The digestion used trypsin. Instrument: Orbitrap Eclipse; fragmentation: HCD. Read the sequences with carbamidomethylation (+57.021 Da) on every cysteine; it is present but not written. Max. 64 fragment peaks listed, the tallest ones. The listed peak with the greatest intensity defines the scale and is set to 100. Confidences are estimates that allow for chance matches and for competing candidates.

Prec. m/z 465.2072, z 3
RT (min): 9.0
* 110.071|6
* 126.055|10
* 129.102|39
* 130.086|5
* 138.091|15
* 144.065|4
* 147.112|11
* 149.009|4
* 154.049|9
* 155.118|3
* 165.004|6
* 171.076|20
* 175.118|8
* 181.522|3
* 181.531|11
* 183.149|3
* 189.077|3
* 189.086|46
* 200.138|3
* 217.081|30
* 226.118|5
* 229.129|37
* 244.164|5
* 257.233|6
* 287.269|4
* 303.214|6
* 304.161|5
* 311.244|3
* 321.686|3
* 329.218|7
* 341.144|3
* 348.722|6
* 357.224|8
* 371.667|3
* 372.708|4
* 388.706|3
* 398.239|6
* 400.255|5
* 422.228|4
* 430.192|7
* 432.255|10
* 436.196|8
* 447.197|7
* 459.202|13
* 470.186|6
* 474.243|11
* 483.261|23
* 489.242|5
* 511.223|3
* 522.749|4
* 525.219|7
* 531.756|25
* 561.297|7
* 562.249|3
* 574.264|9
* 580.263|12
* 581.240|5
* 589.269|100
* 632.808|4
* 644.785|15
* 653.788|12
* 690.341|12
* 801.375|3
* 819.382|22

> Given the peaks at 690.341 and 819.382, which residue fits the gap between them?
Here the gap is 129.041, a match for glutamate (E) with its residue mass of 129.043.

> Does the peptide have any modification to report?
No, there is none to report.

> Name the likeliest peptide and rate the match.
{"SEDDKEEEERK": "almost certain"}

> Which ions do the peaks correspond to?
129.102 y1-H2O | 130.086 y1-NH3 | 147.112 y1 | 189.086 a2 | 217.081 b2 | 303.214 y2 | 432.255 y3 | 436.196 y10+++ | 459.202 precursor-H2O+++ | 474.243 y7++ | 522.749 y8-H2O++ | 531.756 y8++ | 561.297 y4 | 580.263 y9-H2O++ | 589.269 y9++ | 644.785 y10-H2O++ | 653.788 y10++ | 690.341 y5 | 801.375 y6-H2O | 819.382 y6